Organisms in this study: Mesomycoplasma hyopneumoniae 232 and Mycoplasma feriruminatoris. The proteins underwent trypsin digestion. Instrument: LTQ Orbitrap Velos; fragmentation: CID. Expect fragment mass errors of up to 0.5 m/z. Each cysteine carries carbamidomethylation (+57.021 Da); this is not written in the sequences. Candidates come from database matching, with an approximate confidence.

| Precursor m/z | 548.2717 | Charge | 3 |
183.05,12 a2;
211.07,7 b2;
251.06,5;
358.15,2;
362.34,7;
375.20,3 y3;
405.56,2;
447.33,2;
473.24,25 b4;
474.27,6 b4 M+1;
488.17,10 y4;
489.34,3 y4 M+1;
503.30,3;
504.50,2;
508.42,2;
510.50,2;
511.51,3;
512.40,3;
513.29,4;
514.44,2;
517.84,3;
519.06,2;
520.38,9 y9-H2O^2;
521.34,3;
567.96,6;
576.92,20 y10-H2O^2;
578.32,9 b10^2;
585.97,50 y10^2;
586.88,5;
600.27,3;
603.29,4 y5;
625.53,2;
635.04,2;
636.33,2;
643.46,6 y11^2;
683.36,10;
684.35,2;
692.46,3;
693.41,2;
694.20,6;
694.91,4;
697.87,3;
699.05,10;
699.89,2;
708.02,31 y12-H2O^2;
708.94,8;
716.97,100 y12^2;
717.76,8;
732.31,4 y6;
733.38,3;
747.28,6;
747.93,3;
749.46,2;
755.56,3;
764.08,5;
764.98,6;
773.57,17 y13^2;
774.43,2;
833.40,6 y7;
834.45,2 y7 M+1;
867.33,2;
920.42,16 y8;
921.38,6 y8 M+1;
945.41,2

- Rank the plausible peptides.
  PIFDIHSTEDINNK, very high, 99%

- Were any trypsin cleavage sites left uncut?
  No.